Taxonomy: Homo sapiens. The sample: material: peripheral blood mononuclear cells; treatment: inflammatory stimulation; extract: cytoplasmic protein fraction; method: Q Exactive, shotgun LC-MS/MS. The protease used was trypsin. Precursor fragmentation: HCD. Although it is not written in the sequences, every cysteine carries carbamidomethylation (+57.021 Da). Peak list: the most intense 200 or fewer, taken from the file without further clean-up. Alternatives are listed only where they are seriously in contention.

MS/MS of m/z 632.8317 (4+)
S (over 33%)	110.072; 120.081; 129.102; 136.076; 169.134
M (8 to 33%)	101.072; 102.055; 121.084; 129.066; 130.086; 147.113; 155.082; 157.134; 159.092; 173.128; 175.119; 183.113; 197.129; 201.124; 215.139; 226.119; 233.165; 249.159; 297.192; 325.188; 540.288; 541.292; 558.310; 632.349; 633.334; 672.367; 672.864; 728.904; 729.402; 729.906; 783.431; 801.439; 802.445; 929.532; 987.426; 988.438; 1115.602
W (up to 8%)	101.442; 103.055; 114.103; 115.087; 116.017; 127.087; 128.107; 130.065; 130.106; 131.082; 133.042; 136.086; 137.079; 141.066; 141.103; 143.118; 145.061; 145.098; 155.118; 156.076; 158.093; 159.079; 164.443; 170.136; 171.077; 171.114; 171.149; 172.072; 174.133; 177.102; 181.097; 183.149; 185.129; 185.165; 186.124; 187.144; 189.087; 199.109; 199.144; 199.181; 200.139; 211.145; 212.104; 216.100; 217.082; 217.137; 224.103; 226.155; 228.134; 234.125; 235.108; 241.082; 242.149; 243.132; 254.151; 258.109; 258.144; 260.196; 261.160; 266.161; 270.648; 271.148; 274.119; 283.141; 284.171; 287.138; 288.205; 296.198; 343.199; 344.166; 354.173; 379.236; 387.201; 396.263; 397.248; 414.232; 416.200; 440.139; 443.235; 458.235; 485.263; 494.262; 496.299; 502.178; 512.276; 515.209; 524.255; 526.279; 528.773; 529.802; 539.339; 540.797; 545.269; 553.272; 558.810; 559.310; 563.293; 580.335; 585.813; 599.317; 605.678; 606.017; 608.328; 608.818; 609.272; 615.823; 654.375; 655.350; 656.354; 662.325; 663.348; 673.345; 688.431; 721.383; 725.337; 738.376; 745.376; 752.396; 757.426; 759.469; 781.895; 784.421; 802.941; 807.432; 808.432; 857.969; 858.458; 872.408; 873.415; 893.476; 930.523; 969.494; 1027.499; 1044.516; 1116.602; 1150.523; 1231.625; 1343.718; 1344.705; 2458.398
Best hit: AGPVVTDNGNFILDWKFDRVHK
Match probability: 99%
Mods: none | Molecular formula: C116H174N32O32 | Monoisotopic mass: 2527.2972 Da | Mass error: +0.2 ppm | Organism: Homo sapiens | Measured neutral mass: 2527.298 Da
Peak assignments:
m/z 101.072: a2
m/z 110.072: imm. H
m/z 120.081: imm. F
m/z 121.084: imm. F isotope
m/z 129.066: b2
m/z 129.102: y1-H2O
m/z 130.086: y1-NH3
m/z 130.106: y1-H2O isotope
m/z 147.113: y1
m/z 159.092: imm. W
m/z 226.119: b3
m/z 254.151: int(GPV)
m/z 266.161: y2-H2O
m/z 284.171: y2
m/z 296.198: int(PVV)
m/z 297.192: a4
m/z 325.188: b4
m/z 397.248: int(PVVT)
m/z 512.276: int(PVVTD)
m/z 539.339: y4
m/z 558.310: y8²⁺
m/z 558.810: y8²⁺ isotope
m/z 559.310: y8²⁺ 2nd isotope
m/z 615.823: y9²⁺
m/z 654.375: y5
m/z 663.348: y10-H2O²⁺
m/z 672.367: y10²⁺
m/z 672.864: y10²⁺ isotope
m/z 728.904: y11²⁺
m/z 729.402: y11²⁺ isotope
m/z 729.906: y11²⁺ 2nd isotope
m/z 783.431: y6-H2O
m/z 784.421: y6-NH3
m/z 801.439: y6
m/z 802.445: y6 isotope
m/z 929.532: y7
m/z 1044.516: y17-NH3²⁺
m/z 1115.602: y8
m/z 1116.602: y8 isotope
m/z 1343.718: y10